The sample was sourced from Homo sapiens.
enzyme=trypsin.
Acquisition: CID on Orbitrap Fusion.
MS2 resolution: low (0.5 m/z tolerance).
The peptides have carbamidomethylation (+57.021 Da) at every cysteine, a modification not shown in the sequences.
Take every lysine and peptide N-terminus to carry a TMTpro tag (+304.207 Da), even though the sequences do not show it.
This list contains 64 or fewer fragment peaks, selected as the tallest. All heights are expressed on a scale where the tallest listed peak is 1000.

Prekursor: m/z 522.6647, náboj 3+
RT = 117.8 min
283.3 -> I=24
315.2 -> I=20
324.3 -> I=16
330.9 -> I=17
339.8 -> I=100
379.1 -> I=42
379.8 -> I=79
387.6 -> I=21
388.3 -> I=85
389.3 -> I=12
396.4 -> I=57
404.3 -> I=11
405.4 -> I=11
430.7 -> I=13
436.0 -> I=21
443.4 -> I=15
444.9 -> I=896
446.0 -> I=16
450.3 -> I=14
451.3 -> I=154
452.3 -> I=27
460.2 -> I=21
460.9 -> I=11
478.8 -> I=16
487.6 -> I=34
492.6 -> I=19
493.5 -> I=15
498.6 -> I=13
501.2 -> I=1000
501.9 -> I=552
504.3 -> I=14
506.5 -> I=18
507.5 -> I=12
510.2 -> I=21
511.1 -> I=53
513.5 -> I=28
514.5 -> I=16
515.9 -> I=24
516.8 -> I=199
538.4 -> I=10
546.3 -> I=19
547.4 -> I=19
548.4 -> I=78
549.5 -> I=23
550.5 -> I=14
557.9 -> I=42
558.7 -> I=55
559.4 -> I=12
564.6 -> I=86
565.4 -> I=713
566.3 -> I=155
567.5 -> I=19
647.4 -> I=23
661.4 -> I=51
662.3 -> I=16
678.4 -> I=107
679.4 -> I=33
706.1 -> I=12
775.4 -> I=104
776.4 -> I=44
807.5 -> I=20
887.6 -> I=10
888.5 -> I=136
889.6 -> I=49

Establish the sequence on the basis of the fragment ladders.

With a charge of 3+, the precursor at m/z 522.6647 amounts to 1564.972 Da as a neutral molecule.

y series, C-terminal end first, starting from the mass of water plus a proton (19.018):
y1 451.3: +432.3 = K(+304.21)
y2 565.4: +114.1 = N
y3 678.4: +113.0 = L/I
Difference between MH+ and the last y ion: 887.6 = residues not identified by this step

In the b series, reading runs from the N-terminus and begins at a proton (1.007):
b? 647.4: +646.4 = a gap (could be R + W, after taking off the terminal +304.21, in either order)
b? 775.4: +128.0 = Q
b? 888.5: +113.1 = L/I
Last b -> MH+ - H2O (whole peptide): 659.5 = residues not identified by this step

Result: <gap 646.4>QLLNK, incomplete where a mass is shown. Any L could be I.

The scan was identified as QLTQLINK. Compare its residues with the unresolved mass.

- [+304.2071]-QLT: calculated 646.397, observed 646.4
The peptide's calculated mass is 1564.980 Da.

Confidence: 0.99
Ions assigned:
451.3	y1
565.4	y2
283.3	y2++
678.4	y3
339.8	y3++
396.4	y4++
460.2	y5++
647.4	b3
775.4	b4
388.3	b4++
888.5	b5
444.9	b5++
501.2	b6++
548.4	y2-NH3
661.4	y3-NH3
516.8	precursor-H2O+++
452.3	y1 13C
566.3	y2 13C
662.3	y3-NH3 13C
679.4	y3 13C
776.4	b4 13C
889.6	b5 13C